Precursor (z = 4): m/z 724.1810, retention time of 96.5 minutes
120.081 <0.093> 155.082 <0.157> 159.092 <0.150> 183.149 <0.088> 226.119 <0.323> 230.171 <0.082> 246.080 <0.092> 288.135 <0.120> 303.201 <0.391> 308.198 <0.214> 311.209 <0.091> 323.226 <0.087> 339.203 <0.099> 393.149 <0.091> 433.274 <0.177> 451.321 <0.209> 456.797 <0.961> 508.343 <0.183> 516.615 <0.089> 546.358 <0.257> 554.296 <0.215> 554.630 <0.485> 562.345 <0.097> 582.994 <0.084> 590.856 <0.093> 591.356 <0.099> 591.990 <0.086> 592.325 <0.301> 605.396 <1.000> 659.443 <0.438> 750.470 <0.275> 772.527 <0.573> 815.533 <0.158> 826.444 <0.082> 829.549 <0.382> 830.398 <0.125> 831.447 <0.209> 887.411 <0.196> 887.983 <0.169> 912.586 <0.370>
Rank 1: (tmtpro)-QILLGPNTGLSGGMPGALPPLPGK(tmtpro)
Estimated confidence: probable, 90%
Could also be: none close
Modifications: a TMTpro tag on the N-terminus and a TMTpro tag on K24
Calculated monoisotopic mass: 2892.6756 Da
Precursor error: +6.7 ppm
Share of listed intensity explained: 63%
Backbone bonds with an ion: 10 of 23
Protein match: Mitochondrial import receptor subunit TOM22 homolog (Tomm22, Q9CPQ3)
Location: 118-141
Taxon: Mus musculus
Observed mass: 2892.695 Da
Residues whose order the peaks leave open: P6-L18, P20-L21
Peak annotations: 155.082 [int. GP] | 226.119 [int. PGA] | 303.201 [y(3)^2] | 308.198 [int. LPP] | 339.203 [int. PGAL] | 433.274 [b(1)] | 451.321 [y(1)] | 456.797 [y(6)^2] | 508.343 [y(2)] | 546.358 [b(2)] | 605.396 [y(3)] | 659.443 [b(3)] | 772.527 [b(4)] | 815.533 [y(5)] | 829.549 [b(5)] | 912.586 [y(6)]

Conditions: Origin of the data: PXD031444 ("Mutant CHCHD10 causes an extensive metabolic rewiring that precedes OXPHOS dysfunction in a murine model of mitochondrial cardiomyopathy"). This sample is of Mus musculus origin. Sample conditions: material: heart. enzyme=trypsin. The instrument was Orbitrap Fusion Lumos, and the fragmentation method was HCD.